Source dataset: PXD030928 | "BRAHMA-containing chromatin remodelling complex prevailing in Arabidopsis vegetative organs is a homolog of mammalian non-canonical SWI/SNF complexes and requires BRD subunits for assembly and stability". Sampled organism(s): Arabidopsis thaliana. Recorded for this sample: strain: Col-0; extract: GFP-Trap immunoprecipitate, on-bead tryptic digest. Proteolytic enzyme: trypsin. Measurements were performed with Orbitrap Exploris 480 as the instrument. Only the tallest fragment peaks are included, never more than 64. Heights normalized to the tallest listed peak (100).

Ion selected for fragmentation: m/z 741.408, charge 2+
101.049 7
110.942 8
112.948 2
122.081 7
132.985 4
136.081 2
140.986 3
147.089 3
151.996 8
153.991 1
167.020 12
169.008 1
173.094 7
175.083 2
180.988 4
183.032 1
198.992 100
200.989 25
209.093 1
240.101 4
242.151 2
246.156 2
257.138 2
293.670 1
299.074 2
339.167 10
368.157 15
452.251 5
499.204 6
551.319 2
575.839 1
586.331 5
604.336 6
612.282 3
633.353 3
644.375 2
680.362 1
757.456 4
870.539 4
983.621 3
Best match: [-17.0265]-QQQMLLLQQLQK
Match probability: 0.90
Competing matches: none close
Modified residues: cyclisation to pyroglutamate on the N-terminus; Backbone bonds with an ion: 6 of 11; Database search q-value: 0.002; Measured neutral mass: 1480.801 Da
Assignments: b(3) at 368.157, b(4) at 499.204, y(6) at 757.456, y(7) at 870.539, b(2) at 240.101, y(8) at 983.621, b(5) at 612.282, y(5) at 644.375